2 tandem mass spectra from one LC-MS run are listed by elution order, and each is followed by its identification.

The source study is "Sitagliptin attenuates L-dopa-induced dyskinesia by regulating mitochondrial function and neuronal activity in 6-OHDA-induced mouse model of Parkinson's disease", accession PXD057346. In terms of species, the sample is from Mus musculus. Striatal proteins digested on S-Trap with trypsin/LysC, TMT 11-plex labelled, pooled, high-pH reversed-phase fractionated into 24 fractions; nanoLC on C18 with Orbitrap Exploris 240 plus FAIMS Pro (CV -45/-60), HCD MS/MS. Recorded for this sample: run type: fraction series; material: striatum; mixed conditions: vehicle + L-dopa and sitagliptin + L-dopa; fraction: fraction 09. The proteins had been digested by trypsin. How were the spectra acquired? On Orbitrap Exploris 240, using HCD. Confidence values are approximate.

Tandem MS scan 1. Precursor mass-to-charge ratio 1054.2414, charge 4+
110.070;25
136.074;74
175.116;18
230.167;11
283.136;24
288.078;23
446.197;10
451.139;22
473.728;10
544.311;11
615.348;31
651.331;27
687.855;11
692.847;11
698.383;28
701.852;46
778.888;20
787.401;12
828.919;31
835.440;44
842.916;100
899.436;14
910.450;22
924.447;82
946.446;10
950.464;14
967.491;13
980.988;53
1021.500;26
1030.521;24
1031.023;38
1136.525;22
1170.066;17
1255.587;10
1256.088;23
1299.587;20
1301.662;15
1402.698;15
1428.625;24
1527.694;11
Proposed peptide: (+229.16)-VEGC(+57.02)RDLLETPGQYLVYN(+0.98)GDLVEYDADHM(+15.99)AQLQR - 0.90
Calculated mass: 4212.9935 Da | Backbone bonds with an ion: 13 of 33 | Species: Mus musculus | Order taken from the database: V1-D6, L7-E9, P11-G12, Y17-D20, L21-D27, H28-M29, Q31-Q33
Interpreted peaks: 110.070 (imm H); 136.074 (imm Y); 175.116 (y1); 230.167 (intact tag); 283.136 (internal PGQ); 288.078 (internal N(+0.98)GD); 446.197 (internal PGQY); 451.139 (internal YN(+0.98)GD); 473.728 (b6++); 544.311 (y4); 615.348 (y5); 651.331 (b9++); 692.847 (b10-H2O++); 698.383 (y6-CH4SO); 701.852 (b10++); 778.888 (b12++); 835.440 (y7-CH4SO); 842.916 (b13++); 899.436 (y7); 924.447 (b14++); 946.446 (b6); 950.464 (y8-CH4SO); 980.988 (b15++); 1021.500 (y9-CH4SO); 1030.521 (b16++); 1031.023 (b16++ isotope); 1136.525 (y10-CH4SO); 1255.587 (b20++); 1256.088 (b20++ isotope); 1299.587 (y11-CH4SO); 1301.662 (b9); 1402.698 (b10); 1428.625 (y12-CH4SO); 1527.694 (y13-CH4SO)

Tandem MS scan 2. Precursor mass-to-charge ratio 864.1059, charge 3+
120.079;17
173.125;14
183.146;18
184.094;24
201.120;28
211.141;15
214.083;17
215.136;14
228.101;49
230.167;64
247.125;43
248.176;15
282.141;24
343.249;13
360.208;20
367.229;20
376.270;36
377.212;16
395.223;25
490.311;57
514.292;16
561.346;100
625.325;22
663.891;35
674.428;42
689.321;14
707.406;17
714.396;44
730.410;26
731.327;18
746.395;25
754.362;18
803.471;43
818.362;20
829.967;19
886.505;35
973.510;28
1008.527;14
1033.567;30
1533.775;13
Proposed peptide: SLIEQC(+57.02)SAPLPPSIFM(+15.99)ELANK(+229.16) - 0.90
Calculated mass: 2589.3385 Da | Backbone bonds with an ion: 9 of 20 | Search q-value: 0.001 | Species: Mus musculus | Order taken from the database: S1-L2, I3-C6, A8-L10, P11-M16
Interpreted peaks: 120.079 (imm F); 173.125 (a2); 201.120 (b2); 230.167 (intact tag); 282.141 (internal PPS); 376.270 (y1); 395.223 (internal LPPS); 490.311 (y2); 561.346 (y3); 674.428 (y4); 689.321 (internal PPSIFM(+15.99)); 714.396 (y11-CH4SO++); 731.327 (b6); 746.395 (y11++); 803.471 (y5); 818.362 (b7); 886.505 (y6-CH4SO); 1033.567 (y7-CH4SO)